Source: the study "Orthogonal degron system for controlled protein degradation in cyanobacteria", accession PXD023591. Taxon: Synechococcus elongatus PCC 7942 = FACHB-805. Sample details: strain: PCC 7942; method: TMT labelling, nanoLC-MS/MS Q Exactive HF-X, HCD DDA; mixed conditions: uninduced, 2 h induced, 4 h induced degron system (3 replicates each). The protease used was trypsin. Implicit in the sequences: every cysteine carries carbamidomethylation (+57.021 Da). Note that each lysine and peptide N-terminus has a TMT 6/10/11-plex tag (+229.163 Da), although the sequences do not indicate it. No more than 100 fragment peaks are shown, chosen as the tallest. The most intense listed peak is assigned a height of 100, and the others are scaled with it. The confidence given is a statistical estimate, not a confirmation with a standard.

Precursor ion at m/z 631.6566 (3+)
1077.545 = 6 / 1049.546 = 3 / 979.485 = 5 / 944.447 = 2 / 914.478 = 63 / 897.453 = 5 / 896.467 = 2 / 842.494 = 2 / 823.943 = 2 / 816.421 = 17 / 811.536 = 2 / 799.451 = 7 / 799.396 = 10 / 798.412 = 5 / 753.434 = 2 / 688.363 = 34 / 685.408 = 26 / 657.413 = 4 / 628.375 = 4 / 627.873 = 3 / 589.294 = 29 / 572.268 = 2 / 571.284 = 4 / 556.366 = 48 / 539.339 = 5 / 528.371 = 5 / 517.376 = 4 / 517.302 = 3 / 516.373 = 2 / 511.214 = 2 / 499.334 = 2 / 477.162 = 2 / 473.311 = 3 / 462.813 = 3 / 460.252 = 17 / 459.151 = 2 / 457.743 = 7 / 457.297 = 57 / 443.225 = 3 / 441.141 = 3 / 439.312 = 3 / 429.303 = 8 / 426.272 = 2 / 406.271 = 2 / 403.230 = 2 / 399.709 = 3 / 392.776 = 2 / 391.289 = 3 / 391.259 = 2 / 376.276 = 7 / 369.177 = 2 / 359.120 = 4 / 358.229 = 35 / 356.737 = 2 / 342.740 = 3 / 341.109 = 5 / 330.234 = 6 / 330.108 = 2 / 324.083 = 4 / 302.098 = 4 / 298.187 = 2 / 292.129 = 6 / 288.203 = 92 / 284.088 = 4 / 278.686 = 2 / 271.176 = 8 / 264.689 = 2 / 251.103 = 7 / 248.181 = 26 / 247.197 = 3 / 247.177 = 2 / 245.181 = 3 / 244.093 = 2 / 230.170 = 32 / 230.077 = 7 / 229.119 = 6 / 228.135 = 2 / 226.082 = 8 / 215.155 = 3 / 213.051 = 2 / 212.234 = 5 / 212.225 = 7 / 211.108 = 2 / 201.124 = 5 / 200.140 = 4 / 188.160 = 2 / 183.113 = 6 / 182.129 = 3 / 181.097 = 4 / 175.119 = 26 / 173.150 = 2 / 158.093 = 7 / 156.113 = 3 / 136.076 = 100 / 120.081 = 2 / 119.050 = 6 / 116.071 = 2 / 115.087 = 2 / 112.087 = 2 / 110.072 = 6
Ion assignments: 112.09 is immonium R-NH3, 136.08 is immonium Y, 158.09 is y1-NH3, 175.12 is y1, 200.14 is int QV-CO, 201.12 is int VE-CO, 211.11 is int VE-H2O, 226.08 is int EN-H2O, 228.14 is int QV, 229.12 is int VE, 230.08 is int ND, 230.17 is whole tag, 244.09 is int EN, 271.18 is y2-NH3, 284.09 is int EGD-H2O, 288.20 is y2, 292.13 is int YQ, 302.10 is int EGD, 330.23 is a1, 341.11 is int END-H2O, 358.23 is b1, 359.12 is int END, 399.71 is y7-H2O^2, 403.23 is y3, 429.30 is a2, 443.23 is y4-NH3, 457.30 is b2, 460.25 is y4, 528.37 is a3, 539.34 is b3-NH3, 556.37 is b3, 571.28 is y5-H2O, 572.27 is y5-NH3, 589.29 is y5, 657.41 is a4, 685.41 is b4, 688.36 is y6, 798.41 is y7-H2O, 799.40 is y7-NH3, 799.45 is b5, 816.42 is y7, 896.47 is b6-H2O, 897.45 is b6-NH3, 914.48 is b6, 979.49 is y8, 1049.55 is a7, 1077.55 is b7
Candidate: QVVENDYQVEGDLR
Conf.: 0.99
Chemical formula: C78[13C]4H130N21[15N]O29; Calculated monoisotopic mass: 1891.9479 Da; Precursor error: +0.1 ppm; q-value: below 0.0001; From protein: Small ribosomal subunit protein uS13 (rpsM, Q31L28); Position in protein: 58-71; Observed mass: 1891.948 Da; Order taken from the database: none